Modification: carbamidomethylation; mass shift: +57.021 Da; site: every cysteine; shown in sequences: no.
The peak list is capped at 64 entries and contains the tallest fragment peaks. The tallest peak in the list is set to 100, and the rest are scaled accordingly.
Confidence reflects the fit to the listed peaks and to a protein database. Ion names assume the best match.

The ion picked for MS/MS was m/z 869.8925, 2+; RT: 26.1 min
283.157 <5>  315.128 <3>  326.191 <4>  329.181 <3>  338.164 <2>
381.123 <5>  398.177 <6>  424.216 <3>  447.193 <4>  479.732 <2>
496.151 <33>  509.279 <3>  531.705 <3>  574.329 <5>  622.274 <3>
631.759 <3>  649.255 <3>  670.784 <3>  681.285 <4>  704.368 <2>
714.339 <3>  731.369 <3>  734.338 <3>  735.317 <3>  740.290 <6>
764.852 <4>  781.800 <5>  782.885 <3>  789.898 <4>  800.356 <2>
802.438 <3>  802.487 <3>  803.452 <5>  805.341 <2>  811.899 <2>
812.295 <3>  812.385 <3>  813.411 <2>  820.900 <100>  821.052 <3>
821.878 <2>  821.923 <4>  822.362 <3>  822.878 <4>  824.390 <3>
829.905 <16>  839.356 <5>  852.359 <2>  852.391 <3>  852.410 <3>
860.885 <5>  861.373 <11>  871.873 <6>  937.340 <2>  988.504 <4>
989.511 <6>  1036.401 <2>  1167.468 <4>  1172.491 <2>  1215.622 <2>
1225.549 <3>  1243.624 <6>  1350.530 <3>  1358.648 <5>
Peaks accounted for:
574.329 → y5
802.438 → y7
988.504 → y9
1243.624 → y12
1358.648 → y13
381.123 → b3
496.151 → b4
937.340 → b9
1036.401 → b10
714.339 → y14-H3PO4^2
398.177 → b4-H3PO4
839.356 → b9-H3PO4
1225.549 → b13-H3PO4
820.900 → precursor-H3PO4^2
860.885 → precursor-H2O^2
861.373 → precursor-NH3^2
329.181 → int(SQL)
Possible peptides:
  RGS(ph)DPASGEVEASQLR: 0.99
PTMs: phosphorylation on S3
Elemental formula: C66H112N23O30P
Calculated mass: 1737.7683 Da
Mass error: +1.2 ppm
Explained intensity: 55%
Protein match: Transmembrane protein 40 (TMEM40, Q8WWA1)
Residues: 135-150
Species: Homo sapiens
Stretches of unproven order: R1-S3, P5-S7, G8-E9, A12-R16

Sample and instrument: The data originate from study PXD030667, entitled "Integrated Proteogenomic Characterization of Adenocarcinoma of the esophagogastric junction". The analysed material came from Homo sapiens. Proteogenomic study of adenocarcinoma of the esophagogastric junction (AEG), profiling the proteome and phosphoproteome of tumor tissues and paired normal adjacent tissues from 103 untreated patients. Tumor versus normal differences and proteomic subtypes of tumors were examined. enzyme=trypsin. The instrument used was autoflex.